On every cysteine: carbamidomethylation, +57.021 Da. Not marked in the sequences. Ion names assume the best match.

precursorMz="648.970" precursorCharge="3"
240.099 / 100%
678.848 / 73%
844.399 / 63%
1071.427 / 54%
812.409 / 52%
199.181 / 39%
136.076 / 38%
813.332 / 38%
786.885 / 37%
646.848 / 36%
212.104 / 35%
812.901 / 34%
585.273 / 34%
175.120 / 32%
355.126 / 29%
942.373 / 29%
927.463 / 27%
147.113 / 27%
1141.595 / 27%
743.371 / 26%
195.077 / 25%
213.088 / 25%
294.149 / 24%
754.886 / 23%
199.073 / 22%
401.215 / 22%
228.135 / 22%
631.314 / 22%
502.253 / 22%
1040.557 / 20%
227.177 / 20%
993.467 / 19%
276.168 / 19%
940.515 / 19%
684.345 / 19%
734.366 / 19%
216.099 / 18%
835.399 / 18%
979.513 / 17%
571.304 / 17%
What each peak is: y1 (147.113); y2 (294.149); y4 (585.273); y5 (684.345); y7 (927.463); y8 (1040.557); y9 (1141.595); y9^2+ (571.304); y11^2+ (678.848); y12^2+ (743.371); y13^2+ (786.885); y14^2+ (844.399); y11-CH4SO^2+ (646.848); y12-H2O^2+ (734.366); y13-CH4SO^2+ (754.886); y14-H2O^2+ (835.399); b2-H2O (240.099); b3-H2O (355.126); SQ internal (216.099); immonium Y (136.076)
Proposed sequence: EQDSESQTLDKVYQM(+15.99)K [confident, 99%]
Modifications: oxidation on M15
Calculated mass: 1943.8782 Da
Intensity explained: 54%
Cleavages seen: 11 of 15
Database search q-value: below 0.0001
Protein: Caspase-8 (CASP8, Q14790)
Organism: Homo sapiens
Neutral mass: 1943.888 Da
Order not fixed by the main ion series: E1-Q2, S6-Q7, D10-K11, Y13-Q14

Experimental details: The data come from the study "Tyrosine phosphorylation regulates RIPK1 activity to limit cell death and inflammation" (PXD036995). Sample source (organism): Homo sapiens. The sample: strain: HEK293T; material: cells; genotype: overexpression of Flag-tagged human RIPK1; treatment: anti-Flag pull-down of Flag-RIPK1; extract: anti-Flag immunoprecipitate, in-gel tryptic digest. Proteins were proteolysed with trypsin. Spectra from Orbitrap Fusion, fragmentation method HCD.